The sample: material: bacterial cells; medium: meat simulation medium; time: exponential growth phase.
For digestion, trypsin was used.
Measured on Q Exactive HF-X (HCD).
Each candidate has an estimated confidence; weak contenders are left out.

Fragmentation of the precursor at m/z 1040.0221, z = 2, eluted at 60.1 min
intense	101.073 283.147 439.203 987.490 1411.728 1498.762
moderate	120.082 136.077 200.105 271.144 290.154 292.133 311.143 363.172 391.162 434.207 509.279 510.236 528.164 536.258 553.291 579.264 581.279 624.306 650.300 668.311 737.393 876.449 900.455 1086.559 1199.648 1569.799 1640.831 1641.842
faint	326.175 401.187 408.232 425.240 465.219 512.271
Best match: FYQAASPDIVSYIDTNFK
Chance of being right: 0.99
Modifications: none
Molecular formula: C97H139N21O30
Theoretical neutral mass: 2077.9997 Da
Error: +14.4 ppm
Cleavages seen: 13 of 17
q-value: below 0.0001
Observed mass: 2078.030 Da
Annotated peaks:
m/z 408.232: y3
m/z 509.279: y4
m/z 624.306: y5
m/z 737.393: y6
m/z 900.455: y7
m/z 987.490: y8
m/z 1086.559: y9
m/z 1199.648: y10
m/z 1411.728: y12
m/z 1498.762: y13
m/z 1569.799: y14
m/z 1640.831: y15
m/z 311.143: b2
m/z 439.203: b3
m/z 510.236: b4
m/z 581.279: b5
m/z 668.311: b6
m/z 650.300: b6-H2O
m/z 283.147: a2
m/z 200.105: internal QA
m/z 271.144: internal QAA
m/z 292.133: internal YQ
m/z 326.175: internal PDI
m/z 363.172: internal YQA
m/z 434.207: internal YQAA
m/z 101.073: Q immonium
m/z 120.082: F immonium
m/z 136.077: Y immonium
m/z 1641.842: y15 13C